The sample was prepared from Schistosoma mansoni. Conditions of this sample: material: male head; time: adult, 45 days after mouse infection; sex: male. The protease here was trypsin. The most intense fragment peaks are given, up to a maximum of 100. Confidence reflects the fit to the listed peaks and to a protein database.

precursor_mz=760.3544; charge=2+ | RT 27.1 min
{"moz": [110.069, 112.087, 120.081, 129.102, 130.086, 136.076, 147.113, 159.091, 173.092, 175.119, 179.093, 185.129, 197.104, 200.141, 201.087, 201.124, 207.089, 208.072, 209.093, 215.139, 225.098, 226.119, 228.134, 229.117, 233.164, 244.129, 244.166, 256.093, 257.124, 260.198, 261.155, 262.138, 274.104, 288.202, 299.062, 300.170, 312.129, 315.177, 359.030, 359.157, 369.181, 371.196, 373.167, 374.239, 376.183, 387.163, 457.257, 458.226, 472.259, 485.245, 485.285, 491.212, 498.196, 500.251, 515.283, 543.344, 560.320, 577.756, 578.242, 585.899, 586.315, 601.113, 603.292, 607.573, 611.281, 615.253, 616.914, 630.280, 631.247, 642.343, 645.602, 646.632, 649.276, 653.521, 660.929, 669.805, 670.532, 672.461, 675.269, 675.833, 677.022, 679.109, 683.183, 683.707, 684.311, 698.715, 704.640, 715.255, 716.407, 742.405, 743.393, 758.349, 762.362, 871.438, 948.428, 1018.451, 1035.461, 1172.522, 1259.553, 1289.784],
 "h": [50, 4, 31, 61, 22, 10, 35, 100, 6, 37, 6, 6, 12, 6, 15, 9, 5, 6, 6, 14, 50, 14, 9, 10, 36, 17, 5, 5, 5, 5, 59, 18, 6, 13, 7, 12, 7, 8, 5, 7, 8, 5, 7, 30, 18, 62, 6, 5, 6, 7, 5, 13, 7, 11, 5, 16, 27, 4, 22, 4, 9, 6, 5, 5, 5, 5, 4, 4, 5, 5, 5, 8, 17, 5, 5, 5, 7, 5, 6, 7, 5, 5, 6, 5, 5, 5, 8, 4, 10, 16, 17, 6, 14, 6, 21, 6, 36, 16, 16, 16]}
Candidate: FISHSGELASDNDK
How sure: 99%
Mods: none
Calculated monoisotopic mass: 1518.6951 Da
Precursor error: -0.5 ppm
Share of listed intensity explained: 42%
Bond coverage: 11 of 13
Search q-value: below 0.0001
Neutral mass: 1518.694 Da
Order not shown by the fragments: F1-I2, G6-E7
Peaks accounted for: 110.069 -> immonium H; 120.081 -> immonium F; 129.102 -> y1-H2O; 130.086 -> y1-NH3; 147.113 -> y1; 233.164 -> a2; 244.129 -> y2-H2O; 256.093 -> int(SGE-H2O); 261.155 -> b2; 262.138 -> y2; 274.104 -> int(SGE); 312.129 -> int(SHS); 359.157 -> y3-NH3; 371.196 -> int(GELA); 373.167 -> y7-NH3++; 376.183 -> y3; 457.257 -> a4; 485.245 -> b4; 491.212 -> y4; 577.756 -> y11-H2O++; 578.242 -> y5; 630.280 -> y12++; 649.276 -> y6; 758.349 -> b7; 762.362 -> y7; 871.438 -> b8; 948.428 -> y9; 1035.461 -> y10; 1172.522 -> y11; 1259.553 -> y12